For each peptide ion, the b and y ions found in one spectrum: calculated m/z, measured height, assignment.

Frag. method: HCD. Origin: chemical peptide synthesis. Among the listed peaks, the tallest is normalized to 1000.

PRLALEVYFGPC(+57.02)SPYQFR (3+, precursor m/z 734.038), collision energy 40
175.119/473 <y1>
254.161/100 <b2>
322.187/139 <y2>
340.708/79 <b6++>
355.685/81 <y5++>
367.245/42 <b3>
390.242/22 <b7++>
438.282/88 <b4>
450.246/104 <y3>
527.742/99 <y8++>
551.366/115 <b5>
613.309/130 <y4>
680.409/1000 <b6>
710.362/698 <y5>
779.477/621 <b7>
797.394/538 <y6>
942.541/393 <b8>
957.425/320 <y7>
1054.477/343 <y8>
1089.609/89 <b9>
1111.499/405 <y9>
1146.631/135 <b10>
1258.567/132 <y10>

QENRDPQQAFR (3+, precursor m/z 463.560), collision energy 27
175.119/134 <y1>
197.116/6 <y3++>
258.108/37 <b2>
261.145/21 <y4++>
322.143/31 <b5++>
322.187/162 <y2>
370.670/131 <b6++>
373.701/257 <y6++>
393.224/628 <y3>
431.214/20 <y7++>
434.699/46 <b7++>
498.728/20 <b8++>
509.265/77 <y8++>
521.283/1000 <y4>
528.253/28 <b4>
566.286/582 <y9++>
630.808/289 <y10++>
643.279/86 <b5>
649.342/143 <y5>
740.332/154 <b6>
746.394/384 <y6>
861.421/11 <y7>
868.391/33 <b7>

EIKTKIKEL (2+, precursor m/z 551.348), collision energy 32
132.102/168 <y1>
243.134/1000 <b2>
261.145/112 <y2>
371.229/143 <b3>
389.239/496 <y3>
421.279/144 <b7++>
430.284/583 <y7++>
472.277/101 <b4>
485.800/511 <b8++>
486.826/246 <y8++>
502.324/197 <y4>
600.372/269 <b5>
630.419/301 <y5>
713.456/271 <b6>
731.466/690 <y6>
841.551/172 <b7>
859.561/727 <y7>
970.593/71 <b8>

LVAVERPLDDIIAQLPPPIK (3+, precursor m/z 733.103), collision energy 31
147.113/47 <y1>
213.160/264 <b2>
284.197/96 <b3>
357.250/67 <y3>
454.302/155 <y4>
551.355/1000 <y5>
554.803/133 <b10++>
611.346/161 <b11++>
664.439/154 <y6>
667.888/93 <b12++>
668.409/78 <b6>
703.406/84 <b13++>
767.435/27 <b14++>
792.498/150 <y7>
823.977/47 <b15++>
843.501/39 <y15++>
863.535/380 <y8>
908.022/93 <y16++>
957.557/120 <y17++>
976.619/132 <y9>
993.075/704 <y18++>
993.573/896 <b9>
1042.609/79 <y19++>
1108.600/314 <b10>
1221.684/320 <b11>
1334.768/104 <b12>
1405.805/79 <b13>
1533.864/32 <b14>

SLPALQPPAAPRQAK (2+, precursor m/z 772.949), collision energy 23
147.113/21 <y1>
201.123/23 <b2>
369.213/72 <b4>
468.275/40 <y9++>
482.297/166 <b5>
532.304/41 <y10++>
588.846/36 <y11++>
599.362/55 <y5>
610.356/255 <b6>
664.378/31 <b13++>
670.399/25 <y6>
672.891/1000 <y13++>
707.409/27 <b7>
838.489/39 <y8>
935.542/999 <y9>
946.536/34 <b10>
1063.601/159 <y10>
1176.685/29 <y11>
1247.722/18 <y12>

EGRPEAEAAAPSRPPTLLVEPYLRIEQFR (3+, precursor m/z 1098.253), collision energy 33
175.119/244 <y1>
343.172/1000 <b3>
450.246/315 <y3>
569.268/288 <b5>
611.341/257 <y9++>
661.826/719 <b13++>
692.373/114 <y5>
769.348/232 <b7>
809.403/97 <b16++>
972.021/101 <b19++>
982.459/227 <b10>
986.057/282 <y16++>
1036.542/498 <b20++>
1221.674/251 <y9>

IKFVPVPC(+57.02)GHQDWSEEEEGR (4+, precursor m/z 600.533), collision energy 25
232.140/117 <y2>
242.186/39 <b2>
245.616/14 <y4++>
293.192/231 <b5++>
310.138/27 <y5++>
342.726/105 <b6++>
361.183/135 <y3>
389.255/18 <b3>
418.175/28 <y7++>
488.323/101 <b4>
490.226/266 <y4>
540.211/21 <y13+++>
572.562/389 <y14+++>
585.376/231 <b5>
594.287/41 <b15+++>
619.268/306 <y5>
637.302/17 <b16+++>
637.936/24 <y16+++>
684.444/212 <b6>
689.850/76 <b12++>
729.798/24 <y12++>
748.311/145 <y6>
782.890/140 <b13++>
809.813/52 <y13++>
826.406/114 <b14++>
835.343/76 <y7>
858.339/1000 <y14++>
890.927/124 <b15++>
955.449/38 <b16++>

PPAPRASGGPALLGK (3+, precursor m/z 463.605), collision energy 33
147.113/138 <y1>
195.113/23 <b2>
204.134/471 <y2>
260.156/7 <b5++>
266.150/21 <b3>
295.674/2 <b6++>
299.700/17 <y6++>
317.218/214 <y3>
328.211/3 <y7++>
367.701/2 <b8++>
396.212/101 <b9++>
430.302/50 <y4>
444.738/45 <b10++>
480.257/467 <b11++>
501.340/12 <y5>
513.806/4 <y11++>
519.304/2 <b5>
536.799/208 <b12++>
562.333/277 <y12++>
590.341/2 <b6>
593.341/17 <b13++>
597.851/173 <y13++>
621.851/7 <b14++>
646.378/1000 <y14++>
655.414/5 <y7>
712.435/8 <y8>
734.394/4 <b8>
791.416/32 <b9>
799.467/6 <y9>
870.504/9 <y10>
959.506/103 <b11>
1072.590/40 <b12>
1123.658/9 <y12>

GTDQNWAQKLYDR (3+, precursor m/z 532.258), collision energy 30
159.076/281 <b2>
175.119/395 <y1>
274.103/9 <b3>
283.650/17 <y4++>
290.146/78 <y2>
347.698/97 <y5++>
402.162/12 <b4>
411.727/33 <y6++>
447.246/228 <y7++>
453.209/382 <y3>
516.205/28 <b5>
540.285/242 <y8++>
566.293/388 <y4>
597.307/457 <y9++>
653.315/298 <b11++>
661.336/312 <y10++>
694.388/195 <y5>
710.828/104 <b12++>
718.849/1000 <y11++>
822.447/164 <y6>
893.484/235 <y7>
1079.563/66 <y8>
1193.606/37 <y9>

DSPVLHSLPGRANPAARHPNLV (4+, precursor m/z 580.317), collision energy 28
118.086/94 <y1>
203.066/149 <b2>
231.170/74 <y2>
300.119/21 <b3>
399.187/54 <b4>
442.266/86 <y4>
490.608/23 <y14+++>
512.271/51 <b5>
544.802/26 <y10++>
557.313/48 <y16+++>
580.315/1000 <b11++>
580.320/1000 <y11++>
580.648/150 <b17+++>
602.999/259 <y17+++>
626.334/183 <b18+++>
640.694/220 <y18+++>
649.330/36 <b6>
658.371/63 <y12++>
658.685/60 <b19+++>
672.855/52 <b13++>
673.717/99 <y19+++>
696.700/225 <b20+++>
706.068/594 <y20+++>
734.394/86 <b21+++>
735.408/205 <y14++>
791.950/36 <y15++>
806.463/36 <y7>
835.466/106 <y16++>
903.995/38 <y17++>
960.537/21 <y18++>

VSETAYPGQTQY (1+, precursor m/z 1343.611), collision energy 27
187.108/1 <b2>
310.140/7 <y2>
316.150/2 <b3>
411.187/14 <y3>
488.235/24 <b5>
539.246/8 <y4>
596.267/4 <y5>
651.298/35 <b6>
693.320/1000 <y6>
748.351/5 <b7>
805.373/6 <b8>
856.384/144 <y7>
927.421/6 <y8>
933.431/21 <b9>
1028.468/3 <y9>
1034.479/12 <b10>
1157.511/2 <y10>
1162.537/7 <b11>

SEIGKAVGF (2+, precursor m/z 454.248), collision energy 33
166.086/360 <y1>
217.082/1000 <b2>
223.108/318 <y2>
322.176/33 <y3>
330.166/29 <b3>
346.211/40 <y7++>
387.187/20 <b4>
393.213/44 <y4>
515.282/26 <b5>
521.308/96 <y5>
578.330/582 <y6>
586.320/76 <b6>
685.388/32 <b7>
691.414/338 <y7>
742.409/18 <b8>
820.456/8 <y8>

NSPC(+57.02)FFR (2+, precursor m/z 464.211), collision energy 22
175.119/14 <y1>
202.082/237 <b2>
299.135/12 <b3>
315.147/10 <y4++>
322.187/22 <y2>
363.673/1000 <y5++>
407.189/111 <y6++>
469.256/60 <y3>
629.286/83 <y4>
726.339/731 <y5>
813.371/13 <y6>

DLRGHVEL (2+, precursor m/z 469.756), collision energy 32
132.102/64 <y1>
229.118/87 <b2>
261.145/29 <y2>
290.154/351 <b5++>
339.688/182 <b6++>
355.701/14 <y6++>
360.213/7 <y3>
385.219/30 <b3>
404.209/267 <b7++>
412.243/37 <y7++>
442.241/20 <b4>
497.272/3 <y4>
554.293/5 <y5>
579.300/1000 <b5>
678.368/168 <b6>
710.394/16 <y6>
807.411/40 <b7>